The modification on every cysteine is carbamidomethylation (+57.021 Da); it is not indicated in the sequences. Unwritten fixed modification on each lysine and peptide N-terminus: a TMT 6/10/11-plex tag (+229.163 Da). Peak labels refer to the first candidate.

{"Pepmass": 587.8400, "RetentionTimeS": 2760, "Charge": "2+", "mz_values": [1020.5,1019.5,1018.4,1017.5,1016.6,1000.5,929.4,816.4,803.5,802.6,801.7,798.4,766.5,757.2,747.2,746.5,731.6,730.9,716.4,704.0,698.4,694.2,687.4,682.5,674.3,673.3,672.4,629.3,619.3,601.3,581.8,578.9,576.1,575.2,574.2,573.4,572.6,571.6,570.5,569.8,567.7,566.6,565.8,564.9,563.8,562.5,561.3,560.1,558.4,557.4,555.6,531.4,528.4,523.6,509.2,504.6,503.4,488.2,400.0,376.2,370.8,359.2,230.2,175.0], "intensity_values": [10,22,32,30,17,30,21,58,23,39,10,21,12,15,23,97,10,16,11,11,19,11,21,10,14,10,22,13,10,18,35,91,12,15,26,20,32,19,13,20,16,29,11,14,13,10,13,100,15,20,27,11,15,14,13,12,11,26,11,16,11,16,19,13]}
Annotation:
- y(1), 175.0
- y(6), 574.2
- y(7), 687.4
- y(8), 816.4
- b(2), 488.2
- b(3), 601.3
- b(4), 672.4
- b(7), 929.4
- b(8), 1000.5
- b(1) or y(3), 359.2
- b(6)-H2O or y(8)-H2O, 798.4
- p-H2O²⁺, 578.9
- b(4) 13C, 673.3
Peptide call: EELAGSLAR (99%)
Modified residues: only the fixed ones; Molecular formula: C47[13C]4H88N13[15N]O17; Precursor mass error: +8.3 ppm; Bonds covered: 6 of 8

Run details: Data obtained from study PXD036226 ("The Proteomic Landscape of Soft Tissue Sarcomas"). Species sampled: Homo sapiens. Sample details: material: formalin-fixed paraffin-embedded tumour tissue; clinical group: soft tissue sarcoma; mixed: 10 sarcoma patient samples plus pooled reference; fraction: high-pH fraction 04. Proteolysis was carried out with trypsin. Mass spectrometer Orbitrap Fusion Lumos, fragmentation CID. Fragments were measured at unit resolution, so match them within 0.5 m/z.